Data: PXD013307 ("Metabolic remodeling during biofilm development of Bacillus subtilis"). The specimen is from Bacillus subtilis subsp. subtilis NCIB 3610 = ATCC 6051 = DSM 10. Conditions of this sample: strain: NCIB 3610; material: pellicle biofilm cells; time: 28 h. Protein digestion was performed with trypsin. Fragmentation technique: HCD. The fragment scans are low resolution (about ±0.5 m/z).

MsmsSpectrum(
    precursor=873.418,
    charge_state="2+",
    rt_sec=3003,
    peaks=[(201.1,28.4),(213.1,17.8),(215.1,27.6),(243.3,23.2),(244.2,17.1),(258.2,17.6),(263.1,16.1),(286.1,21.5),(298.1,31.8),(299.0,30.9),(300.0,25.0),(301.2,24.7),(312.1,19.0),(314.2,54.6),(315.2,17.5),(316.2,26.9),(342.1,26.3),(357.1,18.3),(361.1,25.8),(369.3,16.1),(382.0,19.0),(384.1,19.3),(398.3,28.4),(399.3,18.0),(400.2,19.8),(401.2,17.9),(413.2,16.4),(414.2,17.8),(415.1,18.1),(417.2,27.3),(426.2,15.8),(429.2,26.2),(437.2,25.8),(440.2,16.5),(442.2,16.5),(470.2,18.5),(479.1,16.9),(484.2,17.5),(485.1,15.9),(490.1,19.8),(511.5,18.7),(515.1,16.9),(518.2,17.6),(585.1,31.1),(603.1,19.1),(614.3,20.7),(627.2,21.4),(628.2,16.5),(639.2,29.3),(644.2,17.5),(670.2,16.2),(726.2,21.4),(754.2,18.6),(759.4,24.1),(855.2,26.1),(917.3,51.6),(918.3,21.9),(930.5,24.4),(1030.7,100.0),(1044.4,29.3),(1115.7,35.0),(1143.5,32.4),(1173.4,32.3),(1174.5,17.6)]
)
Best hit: DSLTDAIIYDSDYVR
Reliability: very strong
Formula: C76H116N18O29; Intensity explained: 27%; Neutral mass: 1744.821 Da
Fragment ions: 437.2 y3; 639.2 y5; 754.2 y6; 917.3 y7; 1030.7 y8; 1143.5 y9; 316.2 b3; 417.2 b4; 603.1 b6; 298.1 b3-H2O; 585.1 b6-H2O; 918.3 y7 13C